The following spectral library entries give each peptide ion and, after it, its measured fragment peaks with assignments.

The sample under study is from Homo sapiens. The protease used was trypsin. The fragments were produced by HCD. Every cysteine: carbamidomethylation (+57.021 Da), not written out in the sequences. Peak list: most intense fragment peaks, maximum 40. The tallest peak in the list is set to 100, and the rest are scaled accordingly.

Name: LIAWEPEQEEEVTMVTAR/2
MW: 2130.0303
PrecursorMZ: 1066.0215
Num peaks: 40
159.092 13 imm(W)
175.119 4 y1
199.180 10 a2
227.103 3 EP internal
227.175 12 b2
230.129 4 AW-28 internal
258.109 4 EQ internal
258.122 15 AW internal
298.212 10 b3
300.171 2
316.129 4 WE internal
347.204 6 y3
355.161 7 PEQ internal
382.234 2
387.165 7 AWE internal
456.297 5 a4
484.292 4 b4
494.821 2
500.249 7 IAWE internal
577.312 5 y5
613.335 3 b5
678.360 4 y6
750.852 2 y13-18^2+
759.859 6 y13^2+
777.428 9 y7
906.473 6 y8
968.504 3
1035.508 10 y9
1164.551 10 y10
1202.607 3
1275.593 3 y11-17
1292.605 8 y11
1330.136 2
1378.614 3
1421.659 5 y12
1518.707 100 y13
1629.750 4 y14-18
1647.756 11 y14
1833.843 4 y15
1904.873 4 y16
Estimated confidence: very strong, 99%

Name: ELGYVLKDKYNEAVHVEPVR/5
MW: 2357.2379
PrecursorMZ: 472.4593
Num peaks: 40
110.073 24 imm(H)
129.067 10
129.103 29
136.077 59 imm(Y)
141.067 10
175.121 14 y1
185.166 13
187.146 8
193.099 73 GY-28 internal
197.130 100 PV internal
215.141 17 a2
221.094 34 GY internal
225.125 18 b2-18
235.146 8
320.163 19 GYV internal
368.712 28 y6^2+
371.243 49 y3
400.222 12
453.766 8 y8^2+
474.768 17
475.019 21
500.287 36 y4
515.533 9
515.785 11
519.273 10 y13^3+
529.790 48
530.041 55
556.295 8
561.970 49 y14^3+
575.308 14 y10^2+
599.357 35 y5
599.666 69 y15^3+
599.826 23
632.688 45 y16^3+
656.841 13 y11^2+
720.889 10 y12^2+
736.416 24 y6
759.398 10
778.403 23 y13^2+
842.450 9 y14^2+
Estimated confidence: very strong, 99%